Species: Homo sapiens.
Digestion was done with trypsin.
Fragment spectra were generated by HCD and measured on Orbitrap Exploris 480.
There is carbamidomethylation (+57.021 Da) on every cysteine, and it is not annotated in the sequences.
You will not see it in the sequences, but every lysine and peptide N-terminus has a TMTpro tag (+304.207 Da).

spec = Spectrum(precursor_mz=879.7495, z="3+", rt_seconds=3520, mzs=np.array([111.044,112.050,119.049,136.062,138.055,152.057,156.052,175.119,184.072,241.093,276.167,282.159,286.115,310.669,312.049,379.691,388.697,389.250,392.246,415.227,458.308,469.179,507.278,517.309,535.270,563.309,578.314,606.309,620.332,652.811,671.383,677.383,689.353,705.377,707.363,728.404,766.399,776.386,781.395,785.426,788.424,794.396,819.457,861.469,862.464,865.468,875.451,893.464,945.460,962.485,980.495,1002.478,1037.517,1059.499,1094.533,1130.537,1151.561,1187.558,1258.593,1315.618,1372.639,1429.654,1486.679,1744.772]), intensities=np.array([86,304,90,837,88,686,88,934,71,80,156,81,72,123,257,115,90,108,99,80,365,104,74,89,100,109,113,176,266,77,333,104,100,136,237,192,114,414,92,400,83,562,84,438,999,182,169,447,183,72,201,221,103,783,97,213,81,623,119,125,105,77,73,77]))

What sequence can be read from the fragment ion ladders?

Precursor record: m/z 879.7495 | charge 3+ | neutral mass 2636.227 Da.

y ladder from the C-terminus, baseline water + proton = 19.018:
y1 175.119: +156.101 = R
y2 276.167: +101.048 = T
y3 389.250: +113.083 = L/I
y ion 517.309: +128.059 = possibly Q, or A + G (order not shown)
y ion 671.383: +154.074 = possibly G + P (order not shown)
y ion 728.404: +57.021 = G
y ion 785.426: +57.022 = G
y ion 945.460: +160.034 = C(+57.02)
y ion 1002.478: +57.018 = G
y ion 1059.499: +57.021 = G
y ion 1130.537: +71.038 = A
y ion 1187.558: +57.021 = G
y ion 1258.593: +71.035 = A
y ion 1315.618: +57.025 = G
y ion 1372.639: +57.021 = G
y ion 1429.654: +57.015 = G
y ion 1486.679: +57.025 = G
y ion 1744.772: +258.093 = possibly E + E
Delta mass, final y ion to intact peptide (MH+): 892.46 = a gap of unknown composition

b-ion ladder, read starting at the N-terminus, from a single proton (1.007):
b1 392.246: +391.239 = S with the terminal +304.21
b ion 563.309: +171.063 = possibly G + N (order not shown)
b ion 620.332: +57.023 = G
b ion 707.363: +87.031 = S
b ion 794.396: +87.033 = S
b ion 893.464: +99.068 = V
b ion 980.495: +87.031 = S
b ion 1037.517: +57.022 = G
b ion 1094.533: +57.016 = G
b ion 1151.561: +57.028 = G

These singly charged ions give only part of the sequence: S{171.063}GSSVSGGGGGGGAGAGGCGG{154.074}{128.059}LTR. Read L as L or I.

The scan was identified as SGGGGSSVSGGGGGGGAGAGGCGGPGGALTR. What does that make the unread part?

The gap of 171.063 is GGG, calculated 171.064.
The gap of 154.074 is PG, calculated 154.074.
The gap of 128.059 is GA, calculated 128.059.
Calculated mass 2636.228 Da; observed 2636.227 Da.

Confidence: 99%
Fragment matches:
175.119 → y1
276.167 → y2
389.250 → y3
392.246 → b1
517.309 → y5
563.309 → b4
620.332 → b5
671.383 → y7
689.353 → b6-H2O
707.363 → b6
728.404 → y8
766.399 → a7
776.386 → b7-H2O
785.426 → y9
794.396 → b7
865.468 → a8
875.451 → b8-H2O
893.464 → b8
945.460 → y10
962.485 → b9-H2O
980.495 → b9
1002.478 → y11
1037.517 → b10
1059.499 → y12
1094.533 → b11
1130.537 → y13
1151.561 → b12
1187.558 → y14
1258.593 → y15
1315.618 → y16
1372.639 → y17
1429.654 → y18
1486.679 → y19
1744.772 → y23